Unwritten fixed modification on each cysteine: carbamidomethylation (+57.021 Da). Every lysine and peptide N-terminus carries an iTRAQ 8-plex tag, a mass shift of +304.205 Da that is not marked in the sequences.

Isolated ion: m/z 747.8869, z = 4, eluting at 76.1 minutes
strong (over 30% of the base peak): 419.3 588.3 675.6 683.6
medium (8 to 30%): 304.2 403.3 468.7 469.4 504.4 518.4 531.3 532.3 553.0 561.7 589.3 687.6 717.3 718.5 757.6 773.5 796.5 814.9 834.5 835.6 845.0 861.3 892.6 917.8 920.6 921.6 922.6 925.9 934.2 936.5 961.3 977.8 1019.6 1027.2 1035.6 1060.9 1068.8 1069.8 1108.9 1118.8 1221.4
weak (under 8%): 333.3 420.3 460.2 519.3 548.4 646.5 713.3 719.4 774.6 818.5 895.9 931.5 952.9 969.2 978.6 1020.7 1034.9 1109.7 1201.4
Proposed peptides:
* NLP(+15.99)QYVSNELLEEAFSVFGQVER [0.70]
Neutral mass: 2987.518 Da
Fragment assignments: 304.2 is y2 +ER, 403.3 is y3 +V, 531.3 is y4 +Q, 588.3 is y5 +G, 834.5 is y7 +VF, 921.6 is y8 +S, 934.2 is y16 2+, 977.8 is y17 2+ +S, 1027.2 is y18 2+ +V, 1108.9 is y19 2+ +Y, 419.3 is b1 +N, 773.5 is b4 +LP(+15.99)Q, 936.5 is b5 +Y, 1035.6 is b6 +V, 683.6 is b9 2+ +SNE, 796.5 is b11 2+ +LL, 861.3 is b12 2+ +E, 961.3 is b14 2+ +EA, 1201.4 is b18 2+, 718.5 is y6-NH3, 1118.8 is b17-H2O 2+, 504.4 is a2, 420.3 is b1 13C, 589.3 is y5 13C, 719.4 is y6-NH3 13C, 774.6 is b4 13C, 835.6 is y7 13C, 922.6 is y8 13C

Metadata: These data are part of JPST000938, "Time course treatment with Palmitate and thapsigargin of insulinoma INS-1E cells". The biological material was derived from Rattus rattus. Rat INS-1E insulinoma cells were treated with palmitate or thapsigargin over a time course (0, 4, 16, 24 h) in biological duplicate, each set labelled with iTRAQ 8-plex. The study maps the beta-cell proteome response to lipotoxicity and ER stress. The sample: material: INS-1E insulinoma cells; strain: INS-1E. The enzyme used for digestion was trypsin. MS instrument: LTQ Orbitrap Velos | fragmentation: CID. The fragment scans are low resolution (about ±0.5 m/z).